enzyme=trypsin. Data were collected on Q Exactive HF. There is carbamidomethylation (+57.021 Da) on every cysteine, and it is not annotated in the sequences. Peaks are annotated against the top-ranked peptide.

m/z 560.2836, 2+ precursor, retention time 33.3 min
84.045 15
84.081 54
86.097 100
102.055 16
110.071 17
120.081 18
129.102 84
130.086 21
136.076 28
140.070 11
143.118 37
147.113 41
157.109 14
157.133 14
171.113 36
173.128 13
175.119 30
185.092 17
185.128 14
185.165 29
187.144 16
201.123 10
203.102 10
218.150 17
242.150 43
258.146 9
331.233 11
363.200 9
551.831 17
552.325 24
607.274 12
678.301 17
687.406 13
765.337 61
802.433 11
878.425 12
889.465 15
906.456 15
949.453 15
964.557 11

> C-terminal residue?
R (arginine).

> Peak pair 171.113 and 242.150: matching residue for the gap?
The two peaks differ by 71.037; this matches alanine (A), residue mass 71.037.

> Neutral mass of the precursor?
1118.553 Da, found by subtracting 1.00728 from the m/z and multiplying the difference by 2.

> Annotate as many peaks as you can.
y1+ +R at 175.119, y3+ +TS at 363.200, y5+ +ED at 607.274, y6+ +A at 678.301, y7+ +S at 765.337, y8+ +L at 878.425, y9+ +A at 949.453, b2+ +GI at 171.113, b3+ +A at 242.150, y1-H2O+ at 157.109, a2+ at 143.118, immonium E-H2O at 84.045, immonium L/I at 86.097, immonium E at 102.055

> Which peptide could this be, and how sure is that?
GIALSAEDTSR
Match probability: 99%

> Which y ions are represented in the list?
y1, y3, y5, y6, y7, y8 and y9.

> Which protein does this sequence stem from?
Ubiquitin-protein ligase E3C (100124113, A0A7M7G8E7), residues 469 to 479.

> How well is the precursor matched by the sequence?
Computed m/z 560.2857, giving -3.7 ppm error.

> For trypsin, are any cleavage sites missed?
Zero.